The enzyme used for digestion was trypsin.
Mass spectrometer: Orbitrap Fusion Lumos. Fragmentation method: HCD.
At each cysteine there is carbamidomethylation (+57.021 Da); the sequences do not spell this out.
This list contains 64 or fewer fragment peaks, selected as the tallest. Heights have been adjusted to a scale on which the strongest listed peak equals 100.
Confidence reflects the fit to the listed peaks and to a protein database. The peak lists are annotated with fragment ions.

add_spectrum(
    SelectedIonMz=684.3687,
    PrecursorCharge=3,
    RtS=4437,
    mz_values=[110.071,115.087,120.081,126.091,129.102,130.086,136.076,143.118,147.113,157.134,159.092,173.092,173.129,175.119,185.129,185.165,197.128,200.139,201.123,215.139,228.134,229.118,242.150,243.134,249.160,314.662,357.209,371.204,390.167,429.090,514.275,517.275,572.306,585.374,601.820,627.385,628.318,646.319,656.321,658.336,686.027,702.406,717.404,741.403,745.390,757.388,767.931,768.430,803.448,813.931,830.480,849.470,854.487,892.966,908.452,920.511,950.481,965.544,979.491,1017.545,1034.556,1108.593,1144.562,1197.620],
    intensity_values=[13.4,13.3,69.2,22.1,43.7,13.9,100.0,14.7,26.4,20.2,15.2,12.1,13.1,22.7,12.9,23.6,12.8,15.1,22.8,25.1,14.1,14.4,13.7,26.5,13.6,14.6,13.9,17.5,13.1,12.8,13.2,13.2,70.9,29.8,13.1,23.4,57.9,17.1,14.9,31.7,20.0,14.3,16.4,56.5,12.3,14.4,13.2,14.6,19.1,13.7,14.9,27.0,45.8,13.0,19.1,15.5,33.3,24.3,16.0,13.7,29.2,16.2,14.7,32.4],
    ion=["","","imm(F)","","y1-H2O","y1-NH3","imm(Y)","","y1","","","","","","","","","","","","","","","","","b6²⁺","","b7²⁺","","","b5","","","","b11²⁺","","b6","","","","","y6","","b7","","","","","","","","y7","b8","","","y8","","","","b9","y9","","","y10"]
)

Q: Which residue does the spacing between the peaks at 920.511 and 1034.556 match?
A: gap=114.045; residue=asparagine (N); residue mass=114.043

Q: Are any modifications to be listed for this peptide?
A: None.

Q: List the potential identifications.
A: RGTAQNILYNAFDIVEVK
Confidence: very high

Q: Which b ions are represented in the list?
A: b5, b6, b7, b8, b9 and b11.

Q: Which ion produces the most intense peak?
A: Ion: imm(Y). m/z: 136.076. Corresponds to the immonium ion of tyrosine.

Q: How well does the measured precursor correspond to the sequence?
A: The mass error is -0.2 ppm, as the calculated m/z is 684.3689.

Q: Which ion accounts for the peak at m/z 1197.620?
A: m/z: 1197.620 | Ion: y10 | Description: the last 10 residues (YNAFDIVEVK), charge 1+